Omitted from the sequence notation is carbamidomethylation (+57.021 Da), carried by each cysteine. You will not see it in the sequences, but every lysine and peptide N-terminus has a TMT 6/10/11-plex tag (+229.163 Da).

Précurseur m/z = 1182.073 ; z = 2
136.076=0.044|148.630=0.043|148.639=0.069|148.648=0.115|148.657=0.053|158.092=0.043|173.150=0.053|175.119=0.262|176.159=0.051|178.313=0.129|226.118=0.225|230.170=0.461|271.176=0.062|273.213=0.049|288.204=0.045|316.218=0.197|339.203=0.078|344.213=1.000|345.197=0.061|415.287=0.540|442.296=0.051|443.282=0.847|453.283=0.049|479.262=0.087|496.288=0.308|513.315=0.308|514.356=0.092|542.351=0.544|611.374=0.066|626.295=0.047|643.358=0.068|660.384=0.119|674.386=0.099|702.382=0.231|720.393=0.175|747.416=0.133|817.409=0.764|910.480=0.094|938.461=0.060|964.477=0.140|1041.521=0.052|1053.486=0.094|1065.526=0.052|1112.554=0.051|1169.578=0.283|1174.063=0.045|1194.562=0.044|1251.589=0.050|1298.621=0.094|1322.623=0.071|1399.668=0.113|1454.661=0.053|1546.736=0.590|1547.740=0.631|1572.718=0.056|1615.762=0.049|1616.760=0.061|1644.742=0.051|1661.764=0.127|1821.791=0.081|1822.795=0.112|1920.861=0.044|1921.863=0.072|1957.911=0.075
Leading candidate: NVVCN[Deamidated]FTEGAMYSFPQIR
How sure: confident, 99%
Molecular formula: C102[13C]4H160N25[15N]O31S2
Theoretical neutral mass: 2362.1289 Da
Cleavages seen: 16 of 17
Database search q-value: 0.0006
Species: Arabidopsis thaliana
Precursor neutral mass: 2362.131 Da
Order not fixed by the main ion series: P15-Q16
Annotated peaks: 344.21: b1, 443.28: b2, 817.41: b5, 1547.74: y13 isotope, 1546.74: y13, 542.35: b3, 415.29: a2, 230.17: whole tag, 513.32: y4, 496.29: y4-17, 1169.58: y10, 175.12: y1, 702.38: b4, 226.12: int PQ, 316.22: a1, 964.48: b6, 747.42: y6, 1661.76: y14, 660.38: y5, 1399.67: y12, 1822.80: y15 isotope, 674.39: a4, 910.48: y7, 1298.62: y11, 514.36: a3, 1821.79: y15, 339.20: int PQI, 1921.86: y16 isotope, 1322.62: b10, 643.36: y5-17, 271.18: y2-17, 1065.53: b7, 1041.52: y8, 1112.55: y9, 1644.74: y14-17, 1251.59: b9, 288.20: y2, 1920.86: y16, 1194.56: b8, 136.08: imm Y, 158.09: y1-17

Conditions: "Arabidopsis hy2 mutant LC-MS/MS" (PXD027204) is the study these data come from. The origin of the sample is Arabidopsis thaliana. Sample details: strain: Col-4; material: seedlings; genotype: wild type; medium: half-strength Murashige and Skoog, 1% sucrose, agar; fraction: 5. The proteins underwent trypsin digestion. Instrument: Orbitrap Fusion Lumos, HCD.